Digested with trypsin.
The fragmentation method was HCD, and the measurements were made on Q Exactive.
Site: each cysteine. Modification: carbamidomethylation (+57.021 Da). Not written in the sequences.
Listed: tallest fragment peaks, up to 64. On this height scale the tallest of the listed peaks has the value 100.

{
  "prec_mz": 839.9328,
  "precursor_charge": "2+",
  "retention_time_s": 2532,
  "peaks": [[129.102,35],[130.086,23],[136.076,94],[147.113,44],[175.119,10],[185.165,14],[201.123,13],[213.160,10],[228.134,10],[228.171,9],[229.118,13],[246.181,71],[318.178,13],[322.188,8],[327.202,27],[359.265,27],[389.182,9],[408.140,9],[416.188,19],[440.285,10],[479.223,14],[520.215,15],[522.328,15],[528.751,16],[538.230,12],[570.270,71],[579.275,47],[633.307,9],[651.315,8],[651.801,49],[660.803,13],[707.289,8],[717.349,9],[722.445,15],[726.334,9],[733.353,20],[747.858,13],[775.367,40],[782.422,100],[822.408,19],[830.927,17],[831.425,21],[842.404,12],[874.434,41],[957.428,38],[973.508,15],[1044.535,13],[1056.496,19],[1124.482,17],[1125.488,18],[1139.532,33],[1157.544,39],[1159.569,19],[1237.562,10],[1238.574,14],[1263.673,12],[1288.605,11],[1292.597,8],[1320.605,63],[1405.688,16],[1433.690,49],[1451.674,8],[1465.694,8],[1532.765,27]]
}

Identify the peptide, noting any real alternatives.
1. DGSRPESLDVTYIVK - confident, 99%

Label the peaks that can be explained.
129.102,y1-H2O
130.086,y1-NH3
136.076,immonium Y
147.113,y1
185.165,int. IV-CO
201.123,int. SL
213.160,int. IV
228.171,y2-H2O
229.118,int. LD
246.181,y2
359.265,y3
416.188,b4
522.328,y4
528.751,b10²⁺
570.270,b11-H2O²⁺
579.275,b11²⁺
651.801,b12-H2O²⁺
660.803,b12²⁺
717.349,b13²⁺
722.445,y6
782.422,y14²⁺
830.927,precursor-H2O²⁺
831.425,precursor-NH3²⁺
842.404,b8
957.428,b9
1056.496,b10
1139.532,b11-H2O
1157.544,b11
1263.673,y11
1320.605,b12
1405.688,a13
1433.690,b13
1532.765,b14

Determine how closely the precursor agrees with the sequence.
The calculated value is m/z 839.9360, and the resulting error is -3.8 ppm.